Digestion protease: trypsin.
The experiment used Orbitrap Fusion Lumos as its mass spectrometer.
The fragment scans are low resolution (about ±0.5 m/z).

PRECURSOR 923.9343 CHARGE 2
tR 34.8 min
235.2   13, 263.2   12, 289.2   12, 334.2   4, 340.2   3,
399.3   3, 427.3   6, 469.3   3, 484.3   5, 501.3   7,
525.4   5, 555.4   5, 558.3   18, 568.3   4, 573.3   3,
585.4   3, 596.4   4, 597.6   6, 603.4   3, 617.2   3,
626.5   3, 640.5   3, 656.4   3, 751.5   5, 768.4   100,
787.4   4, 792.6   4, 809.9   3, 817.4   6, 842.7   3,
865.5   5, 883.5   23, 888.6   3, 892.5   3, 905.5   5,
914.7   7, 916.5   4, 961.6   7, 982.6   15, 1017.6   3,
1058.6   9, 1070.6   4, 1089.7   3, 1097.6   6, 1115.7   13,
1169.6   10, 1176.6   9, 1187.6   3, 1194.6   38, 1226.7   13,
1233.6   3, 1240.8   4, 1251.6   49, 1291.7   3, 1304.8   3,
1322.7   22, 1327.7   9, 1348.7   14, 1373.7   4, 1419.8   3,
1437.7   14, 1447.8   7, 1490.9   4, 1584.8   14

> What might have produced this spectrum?
YVFDAGPDVDPLGPDNR (high)

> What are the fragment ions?
768.4 y7; 1251.6 y12; 1194.6 y11; 883.5 y8; 1322.7 y13; 558.3 y5; 982.6 y9; 1584.8 y15; 1437.7 y14; 235.2 a2; 263.2 b2; 289.2 y2; 1176.6 b11; 501.3 y4; 1097.6 y10; 751.5 y7-17; 484.3 y4-17; 525.4 b4; 596.4 b5; 568.3 a5; 842.7 y16^2; 1233.6 y12-18; 626.5 y12^2; 1419.8 y14-18; 1304.8 y13-18

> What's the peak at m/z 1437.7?
At m/z 1437.7 the ion is y14, which denotes the last 14 residues (DAGPDVDPLGPDNR), charge 1+.

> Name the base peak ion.
m/z 768.4, ion y7, the last 7 residues (PLGPDNR), charge 1+.

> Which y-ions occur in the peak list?
y2, y4, y5, y7, y8, y9, y10, y11, y12, y13, y14, y15 and y16.